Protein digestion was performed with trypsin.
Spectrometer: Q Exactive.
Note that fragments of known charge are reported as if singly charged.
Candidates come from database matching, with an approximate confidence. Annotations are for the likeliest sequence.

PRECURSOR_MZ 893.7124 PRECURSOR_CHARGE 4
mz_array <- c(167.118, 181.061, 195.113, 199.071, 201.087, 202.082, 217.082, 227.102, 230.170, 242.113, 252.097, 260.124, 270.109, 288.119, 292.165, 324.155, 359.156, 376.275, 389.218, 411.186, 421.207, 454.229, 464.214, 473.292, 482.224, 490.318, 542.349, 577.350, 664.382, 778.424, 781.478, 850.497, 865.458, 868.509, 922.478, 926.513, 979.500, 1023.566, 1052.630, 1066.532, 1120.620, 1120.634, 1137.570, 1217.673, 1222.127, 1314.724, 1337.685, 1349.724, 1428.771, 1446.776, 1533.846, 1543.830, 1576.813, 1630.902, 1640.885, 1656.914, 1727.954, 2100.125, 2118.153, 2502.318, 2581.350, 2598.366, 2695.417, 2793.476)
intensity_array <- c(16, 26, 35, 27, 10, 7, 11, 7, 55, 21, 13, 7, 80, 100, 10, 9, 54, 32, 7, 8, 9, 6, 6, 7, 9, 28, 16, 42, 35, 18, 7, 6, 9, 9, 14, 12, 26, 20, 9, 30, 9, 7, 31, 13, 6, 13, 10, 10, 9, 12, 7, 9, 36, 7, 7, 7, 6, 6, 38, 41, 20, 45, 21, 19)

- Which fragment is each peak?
  y1 +K(+229.16) at 376.275, y2 +N at 490.318, y3 +S at 577.350, y4 +S at 664.382, y5 +N at 778.424, y6 +S at 865.458, y7 +G at 922.478, y8 +G at 979.500, y9 +S at 1066.532, y10 +A at 1137.570, y12 +SI at 1337.685, y15 +PAA at 1576.813, y18 +PSK(+229.16) at 2118.153, y22 at 2502.318, y25 +PPP at 2793.476, b2 +(+42.01)-SS at 217.082, b3 +A at 288.119, b4 +A at 359.156, y2-NH3 at 473.292, y18-H2O at 2100.125, y23-H2O at 2581.350, b2-H2O at 199.071, b3-H2O at 270.109, a3 at 260.124, internal-PP-CO at 167.118, internal-PP at 195.113, internal-AE at 201.087, internal-SN at 202.082, internal-EP at 227.102, internal-PPP at 292.165, internal-EPP at 324.155, internal-PPPP at 389.218, internal-PPES at 411.186, internal-EPPP at 421.207, internal-PPESA at 482.224, internal-PSK(+229.16) at 542.349, internal-PSK(+229.16)PAA at 781.478, tag ion at 230.170

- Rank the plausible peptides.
  (+42.01)-SSAAEPPPPPPPESAPSK(+229.16)PAASIASGGSNSSNK(+229.16) - very strong

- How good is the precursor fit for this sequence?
  The error is -0.1 ppm, given a calculated m/z of 893.7125.